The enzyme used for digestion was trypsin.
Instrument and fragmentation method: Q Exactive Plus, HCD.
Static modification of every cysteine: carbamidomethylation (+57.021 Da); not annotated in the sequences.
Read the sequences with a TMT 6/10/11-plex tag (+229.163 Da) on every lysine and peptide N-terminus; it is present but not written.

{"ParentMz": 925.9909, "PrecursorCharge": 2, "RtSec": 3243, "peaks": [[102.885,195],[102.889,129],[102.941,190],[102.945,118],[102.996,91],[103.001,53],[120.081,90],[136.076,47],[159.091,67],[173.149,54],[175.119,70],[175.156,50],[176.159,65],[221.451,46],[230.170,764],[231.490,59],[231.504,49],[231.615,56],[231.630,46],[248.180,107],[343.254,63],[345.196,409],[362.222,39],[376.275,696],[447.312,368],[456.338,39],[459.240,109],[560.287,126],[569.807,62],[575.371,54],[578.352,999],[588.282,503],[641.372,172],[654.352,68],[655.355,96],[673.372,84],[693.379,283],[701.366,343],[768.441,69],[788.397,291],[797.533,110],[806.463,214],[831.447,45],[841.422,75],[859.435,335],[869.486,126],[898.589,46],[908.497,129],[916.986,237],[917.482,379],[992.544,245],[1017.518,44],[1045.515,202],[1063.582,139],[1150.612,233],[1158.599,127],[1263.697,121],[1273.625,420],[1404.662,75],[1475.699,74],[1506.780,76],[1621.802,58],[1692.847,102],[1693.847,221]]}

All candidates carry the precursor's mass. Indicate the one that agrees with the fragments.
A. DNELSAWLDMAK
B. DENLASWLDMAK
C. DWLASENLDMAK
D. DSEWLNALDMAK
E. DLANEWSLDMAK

Selected: A, DNELSAWLDMAK. Matched b and y ion counts: 21 for A, 18 for B, 12 for C, 12 for D and 12 for E.

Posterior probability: 99%
Fragment ions:
- 376.275: y1
- 447.312: y2
- 578.352: y3
- 693.379: y4
- 806.463: y5
- 992.544: y6
- 1063.582: y7
- 1150.612: y8
- 1263.697: y9
- 1506.780: y11
- 345.196: b1
- 459.240: b2
- 588.282: b3
- 701.366: b4
- 788.397: b5
- 859.435: b6
- 1045.515: b7
- 1158.599: b8
- 1273.625: b9
- 1404.662: b10
- 1475.699: b11
- 841.422: b6-H2O
- 560.287: a3
- 673.372: a4
- 1017.518: a7
- 916.986: precursor-H2O^2
- 917.482: precursor-NH3^2
- 159.091: imm W
- 230.170: intact tag